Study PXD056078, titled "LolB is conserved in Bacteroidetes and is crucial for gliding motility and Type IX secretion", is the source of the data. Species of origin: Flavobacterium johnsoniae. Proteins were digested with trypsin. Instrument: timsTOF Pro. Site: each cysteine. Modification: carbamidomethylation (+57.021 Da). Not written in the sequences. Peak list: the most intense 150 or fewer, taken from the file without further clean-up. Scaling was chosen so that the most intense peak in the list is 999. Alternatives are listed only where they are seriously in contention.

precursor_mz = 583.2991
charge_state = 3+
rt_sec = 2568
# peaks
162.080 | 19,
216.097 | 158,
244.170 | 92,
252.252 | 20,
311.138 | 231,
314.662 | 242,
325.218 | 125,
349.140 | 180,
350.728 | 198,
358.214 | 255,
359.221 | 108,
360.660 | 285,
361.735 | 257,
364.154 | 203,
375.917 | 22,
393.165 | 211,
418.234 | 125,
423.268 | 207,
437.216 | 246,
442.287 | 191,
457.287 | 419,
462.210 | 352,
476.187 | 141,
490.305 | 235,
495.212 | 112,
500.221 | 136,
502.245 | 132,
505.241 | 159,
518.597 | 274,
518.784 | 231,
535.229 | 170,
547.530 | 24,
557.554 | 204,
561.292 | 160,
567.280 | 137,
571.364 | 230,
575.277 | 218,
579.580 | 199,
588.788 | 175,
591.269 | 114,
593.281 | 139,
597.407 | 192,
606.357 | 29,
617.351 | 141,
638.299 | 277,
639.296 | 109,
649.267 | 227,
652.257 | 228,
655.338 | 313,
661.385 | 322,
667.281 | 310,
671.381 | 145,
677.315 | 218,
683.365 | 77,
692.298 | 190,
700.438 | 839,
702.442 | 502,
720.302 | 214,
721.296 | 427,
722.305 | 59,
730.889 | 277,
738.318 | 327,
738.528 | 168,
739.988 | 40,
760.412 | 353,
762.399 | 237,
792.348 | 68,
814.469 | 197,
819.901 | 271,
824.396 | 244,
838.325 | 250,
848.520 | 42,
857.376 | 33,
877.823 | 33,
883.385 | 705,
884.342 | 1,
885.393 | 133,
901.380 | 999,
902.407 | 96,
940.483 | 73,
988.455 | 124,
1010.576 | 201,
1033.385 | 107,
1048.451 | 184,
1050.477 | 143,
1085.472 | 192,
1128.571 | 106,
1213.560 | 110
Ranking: {"ETGHQNAYFPLFVPK": 0.99}
Modifications: none; Share of listed intensity explained: 34%; Bond coverage: 7 of 14; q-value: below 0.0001; Protein's organism: Flavobacterium johnsoniae; Observed mass: 1746.875 Da
Fragment annotation: 244.170 (y2); 490.305 (y4); 700.438 (y6); 350.728 (y6++); 1010.576 (y8); 730.889 (y12++); 667.281 (b6); 738.318 (b7); 901.380 (b8); 1048.451 (b9); 535.229 (b5-H2O); 649.267 (b6-H2O); 720.302 (b7-H2O); 721.296 (b7-NH3); 360.660 (b7-H2O++); 883.385 (b8-H2O); 884.342 (b8-NH3); 358.214 (internal FPL); 359.221 (internal FPL isotope); 722.305 (b7-NH3 isotope)